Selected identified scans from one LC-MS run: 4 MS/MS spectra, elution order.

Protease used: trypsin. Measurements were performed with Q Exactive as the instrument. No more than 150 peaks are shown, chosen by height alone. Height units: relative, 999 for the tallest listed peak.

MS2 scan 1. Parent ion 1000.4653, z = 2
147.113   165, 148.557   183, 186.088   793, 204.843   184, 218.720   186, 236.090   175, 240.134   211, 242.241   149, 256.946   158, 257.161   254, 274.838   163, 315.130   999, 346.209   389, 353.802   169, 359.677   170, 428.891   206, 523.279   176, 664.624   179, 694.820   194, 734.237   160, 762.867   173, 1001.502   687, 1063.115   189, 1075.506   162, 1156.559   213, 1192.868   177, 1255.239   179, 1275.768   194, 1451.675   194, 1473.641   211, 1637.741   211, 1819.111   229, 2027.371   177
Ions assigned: y1 (147.113); y3 (346.209); y10 (1156.559); y13 (1473.641); b2 (186.088); b3 (315.130); y2-H2O (257.161)
Putative peptide: GQELVDSDHSESEQIAQK
Probability: 0.90
Intensity explained: 37% | Bonds covered: 6 of 17

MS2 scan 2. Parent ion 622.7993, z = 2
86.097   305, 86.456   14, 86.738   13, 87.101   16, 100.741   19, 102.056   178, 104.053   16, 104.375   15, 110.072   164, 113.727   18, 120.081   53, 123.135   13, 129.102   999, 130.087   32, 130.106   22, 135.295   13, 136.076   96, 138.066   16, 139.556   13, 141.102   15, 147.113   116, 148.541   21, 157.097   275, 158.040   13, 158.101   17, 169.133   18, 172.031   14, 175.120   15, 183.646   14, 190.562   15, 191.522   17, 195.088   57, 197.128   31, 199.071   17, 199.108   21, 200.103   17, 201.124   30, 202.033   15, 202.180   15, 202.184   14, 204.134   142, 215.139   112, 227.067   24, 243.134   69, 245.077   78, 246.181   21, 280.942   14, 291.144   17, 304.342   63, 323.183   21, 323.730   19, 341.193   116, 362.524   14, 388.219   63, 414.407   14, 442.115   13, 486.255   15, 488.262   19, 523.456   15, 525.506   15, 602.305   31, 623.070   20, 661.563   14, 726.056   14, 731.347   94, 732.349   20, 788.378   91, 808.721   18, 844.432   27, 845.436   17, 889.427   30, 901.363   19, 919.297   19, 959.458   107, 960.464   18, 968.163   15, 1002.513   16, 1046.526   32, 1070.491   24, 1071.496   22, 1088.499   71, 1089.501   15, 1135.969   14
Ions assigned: y1 (147.113); y2 (204.134); y3 (341.193); y4 (488.262); y5 (602.305); y6 (731.347); y7 (844.432); y8 (959.458); y9 (1088.499); b2 (157.097); y1-NH3 (130.087); y3-H2O (323.183); y9-H2O (1070.491); a2 (129.102); internal-HG (195.088); internal-LE-CO (215.139); internal-ED-H2O (227.067); internal-LE (243.134); internal-ED (245.077); L/I immonium (86.097); E immonium (102.056); H immonium (110.072); F immonium (120.081); L/I immonium+i (87.101); a2+i (130.106); b2+i (158.101); y6+i (732.349); y7+i (845.436); y8+i (960.464); y9-H2O+i (1071.496); y9+i (1089.501)
Putative peptide: GVEDLENFHGK
Probability: 0.99
Intensity explained: 74% | Bonds covered: 9 of 10

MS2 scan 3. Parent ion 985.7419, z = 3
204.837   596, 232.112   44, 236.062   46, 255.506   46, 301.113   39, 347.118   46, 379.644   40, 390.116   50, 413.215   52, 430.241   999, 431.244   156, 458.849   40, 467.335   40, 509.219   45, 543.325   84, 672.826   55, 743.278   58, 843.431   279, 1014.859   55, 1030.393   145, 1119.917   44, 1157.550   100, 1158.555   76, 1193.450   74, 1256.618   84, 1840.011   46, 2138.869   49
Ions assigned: y4 (430.241); y5 (543.325); y8 (843.431); y11 (1157.550); y12 (1256.618); b6 (743.278); b9 (1030.393); b10 (1193.450); y4-NH3 (413.215); internal-GNE (301.113); internal-C[+57.0215]W (347.118); y4+i (431.244); y11+i (1158.555)
Putative peptide: STQC[+57.0215]HEASEYC[+57.0215]WC[+57.0215]VDAQGNEIPGTR
Probability: 0.90
Intensity explained: 65% | Bonds covered: 8 of 24

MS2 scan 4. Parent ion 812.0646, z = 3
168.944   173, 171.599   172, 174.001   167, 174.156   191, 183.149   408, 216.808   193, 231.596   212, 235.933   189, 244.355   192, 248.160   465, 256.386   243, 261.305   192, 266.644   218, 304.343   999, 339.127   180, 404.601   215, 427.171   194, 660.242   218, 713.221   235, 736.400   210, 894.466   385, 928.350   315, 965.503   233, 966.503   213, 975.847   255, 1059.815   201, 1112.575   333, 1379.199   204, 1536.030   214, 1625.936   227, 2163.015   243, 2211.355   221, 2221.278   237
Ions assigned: y2 (248.160); y6 (736.400); y8 (894.466); y9 (965.503); y10 (1112.575); b7 (928.350); b5-H2O (660.242); y9+i (966.503)
Putative peptide: EM[+15.9949]WNTYSPIALFASAQNFVTK
Probability: 0.90
Intensity explained: 28% | Bonds covered: 6 of 20